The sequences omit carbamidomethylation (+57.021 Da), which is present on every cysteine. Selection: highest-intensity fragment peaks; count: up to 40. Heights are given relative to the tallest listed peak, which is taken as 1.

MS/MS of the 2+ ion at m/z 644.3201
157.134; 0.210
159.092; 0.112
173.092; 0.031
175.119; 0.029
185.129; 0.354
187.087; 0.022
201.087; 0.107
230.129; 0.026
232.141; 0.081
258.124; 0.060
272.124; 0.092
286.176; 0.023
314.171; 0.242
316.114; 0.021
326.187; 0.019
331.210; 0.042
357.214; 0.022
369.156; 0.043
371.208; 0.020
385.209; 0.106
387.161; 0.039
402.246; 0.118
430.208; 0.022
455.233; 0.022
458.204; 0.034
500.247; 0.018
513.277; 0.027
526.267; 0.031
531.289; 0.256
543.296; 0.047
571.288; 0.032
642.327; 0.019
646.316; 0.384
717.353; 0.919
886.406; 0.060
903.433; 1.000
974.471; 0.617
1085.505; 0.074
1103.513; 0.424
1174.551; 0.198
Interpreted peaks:
| m/z | ion |
|---|---|
| 175.119 | y1 +R |
| 232.141 | y2 +G |
| 331.210 | y3 +V |
| 402.246 | y4 +A |
| 531.289 | y5 +E |
| 646.316 | y6 +D |
| 717.353 | y7 +A |
| 903.433 | y8 +W |
| 974.471 | y9 +A |
| 1103.513 | y10 +E |
| 1174.551 | y11 +A |
| 185.129 | b2 +LA |
| 314.171 | b3 +E |
| 385.209 | b4 +A |
| 571.288 | b5 +W |
| 642.327 | b6 +A |
| 513.277 | y5-H2O |
| 1085.505 | y10-H2O |
| 157.134 | a2 |
| 286.176 | a3 |
| 357.214 | a4 |
| 543.296 | a5 |
| 173.092 | internal-AE-CO |
| 201.087 | internal-AE |
| 230.129 | internal-AW-CO |
| 258.124 | internal-AW |
| 272.124 | internal-AEA |
| 316.114 | internal-ADE |
| 458.204 | internal-AEAW |
| 159.092 | imm(W) |
Candidate: LAEAWADEAVGR - 99%
Modifications: none
Elemental formula: C56H86N16O19
Calculated monoisotopic mass: 1286.6255 Da
Mass error: +0.1 ppm
Bonds covered: 11 of 11
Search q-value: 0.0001
From protein: Very long-chain specific acyl-CoA dehydrogenase, mitochondrial (LOC113500974, A0A7E5WBC8)
Location: 583-594

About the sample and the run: Organisms in this study: Spodoptera frugiperda and Trichoplusia ni. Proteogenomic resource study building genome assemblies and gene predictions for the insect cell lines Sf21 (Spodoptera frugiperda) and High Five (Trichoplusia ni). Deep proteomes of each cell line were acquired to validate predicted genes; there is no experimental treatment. Sample conditions: strain: High Five; material: cells; extract: tryptic peptides, high pH reversed-phase prefractionated; method: MaxQuant Andromeda peak list, HCD FTMS. The digesting enzyme was trypsin. Multiply charged fragments may be listed at their singly charged m/z, since the data were charge-deconvoluted.